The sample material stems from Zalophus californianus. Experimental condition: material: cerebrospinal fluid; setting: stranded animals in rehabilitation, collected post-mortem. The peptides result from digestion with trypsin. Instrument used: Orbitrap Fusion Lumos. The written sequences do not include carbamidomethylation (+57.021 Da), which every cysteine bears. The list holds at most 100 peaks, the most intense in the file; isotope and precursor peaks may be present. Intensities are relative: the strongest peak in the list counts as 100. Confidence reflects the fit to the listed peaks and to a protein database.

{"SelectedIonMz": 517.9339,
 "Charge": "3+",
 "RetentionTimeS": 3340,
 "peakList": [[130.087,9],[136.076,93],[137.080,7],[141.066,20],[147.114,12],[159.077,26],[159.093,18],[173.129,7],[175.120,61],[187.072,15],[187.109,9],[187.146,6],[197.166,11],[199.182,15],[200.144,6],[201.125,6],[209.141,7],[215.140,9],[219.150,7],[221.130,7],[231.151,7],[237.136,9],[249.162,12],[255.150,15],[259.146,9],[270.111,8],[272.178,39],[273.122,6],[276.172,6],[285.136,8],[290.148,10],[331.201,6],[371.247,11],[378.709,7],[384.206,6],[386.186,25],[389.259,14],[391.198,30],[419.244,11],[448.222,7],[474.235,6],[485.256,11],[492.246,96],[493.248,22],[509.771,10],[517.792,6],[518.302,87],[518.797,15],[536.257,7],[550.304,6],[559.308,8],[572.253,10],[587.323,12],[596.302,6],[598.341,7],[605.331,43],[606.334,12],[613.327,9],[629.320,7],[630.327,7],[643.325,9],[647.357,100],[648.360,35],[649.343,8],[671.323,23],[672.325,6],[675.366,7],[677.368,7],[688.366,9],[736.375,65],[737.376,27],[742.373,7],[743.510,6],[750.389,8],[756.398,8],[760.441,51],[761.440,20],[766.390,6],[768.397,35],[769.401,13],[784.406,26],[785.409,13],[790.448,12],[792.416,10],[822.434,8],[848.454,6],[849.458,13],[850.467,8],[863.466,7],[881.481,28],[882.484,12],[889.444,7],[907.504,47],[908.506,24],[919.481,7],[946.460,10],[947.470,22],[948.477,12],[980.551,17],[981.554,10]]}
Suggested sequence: GETFHVLYLTTDR
How sure: 0.99
Chemical formula: C70H106N18O22 | Theoretical neutral mass: 1550.7729 Da | Precursor mass error: +4.5 ppm | Explained intensity: 47% | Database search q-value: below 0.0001 | Protein's organism: Zalophus californianus | Stretches of unproven order: G1-E2, T3-F4
Peak identities:
492.25: y4
136.08: immonium Y
175.12: y1
605.33: y5
768.40: y6
391.20: y3
881.48: y7
159.08: a2
784.41: b7
386.19: int. TFH
671.32: b6
947.47: b8
493.25: y4 iso1
980.55: y8
187.07: b2
769.40: y6 iso1
785.41: b7 iso1
882.48: y7 iso1
606.33: y5 iso1
587.32: y5-H2O
948.48: b8 iso1
485.26: int. TFHV
981.55: y8 iso1
572.25: b5
290.15: y2
237.14: int. HV
643.33: a6
215.14: int. LT
285.14: int. FH
750.39: y6-H2O
270.11: b3-H2O
559.31: y9 2+
209.14: int. HV-CO
137.08: immonium Y iso1
919.48: a8
863.47: y7-H2O
273.12: y2-NH3
672.33: b6 iso1
550.30: y9-H2O 2+
474.24: b8 2+
766.39: b7-H2O
187.15: int. LT-CO
384.21: int. FHV